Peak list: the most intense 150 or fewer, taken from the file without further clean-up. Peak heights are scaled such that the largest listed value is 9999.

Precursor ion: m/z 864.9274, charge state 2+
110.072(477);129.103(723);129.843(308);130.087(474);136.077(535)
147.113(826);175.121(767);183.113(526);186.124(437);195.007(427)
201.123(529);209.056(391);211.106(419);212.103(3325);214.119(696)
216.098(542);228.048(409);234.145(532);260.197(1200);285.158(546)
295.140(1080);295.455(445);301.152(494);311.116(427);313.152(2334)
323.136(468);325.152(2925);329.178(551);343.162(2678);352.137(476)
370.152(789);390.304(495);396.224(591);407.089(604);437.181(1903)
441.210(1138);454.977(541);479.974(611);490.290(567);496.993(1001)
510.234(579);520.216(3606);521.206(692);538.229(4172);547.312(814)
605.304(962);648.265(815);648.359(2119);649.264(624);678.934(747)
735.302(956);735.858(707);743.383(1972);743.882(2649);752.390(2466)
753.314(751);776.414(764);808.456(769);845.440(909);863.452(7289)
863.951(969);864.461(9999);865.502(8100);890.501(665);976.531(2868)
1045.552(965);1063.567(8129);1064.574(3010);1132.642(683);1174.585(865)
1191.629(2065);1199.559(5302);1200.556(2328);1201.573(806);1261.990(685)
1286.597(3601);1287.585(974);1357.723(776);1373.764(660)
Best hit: [-17.0265]-QNPNTQSLSQTGTELK
Posterior probability: 0.99
Mods: cyclisation to pyroglutamate on the N-terminus
Elemental formula: C71H117N21O29
Calculated mass: 1727.8326 Da
Residues whose order the peaks leave open: Q1-N2, L8-S9, T13-E14
Matched peaks: {"1063.567": "y10", "538.229": "b5", "520.216": "b5-H2O", "212.103": "int. NP", "1064.574": "y10 13C", "976.531": "y9", "743.882": "y14-NH3++", "752.390": "y14++", "313.152": "int. PNT", "648.359": "y6", "1191.629": "y11", "743.383": "y14-H2O++", "437.181": "b4", "260.197": "y2", "441.210": "int. PNTQ", "295.140": "a3", "1045.552": "y10-H2O", "735.302": "b7-H2O", "845.440": "y8-H2O", "147.113": "y1", "547.312": "y5", "776.414": "y7", "753.314": "b7", "129.103": "y1-H2O", "521.206": "b5-NH3", "510.234": "a5", "490.290": "y4", "216.098": "int. NT", "201.123": "int. SL", "183.113": "int. SL-H2O", "130.087": "y1-NH3", "323.136": "b3", "209.056": "b2-NH3"}

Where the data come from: Sample organism: Homo sapiens. Digestion of the proteins employed trypsin. Fragmentation mode: HCD.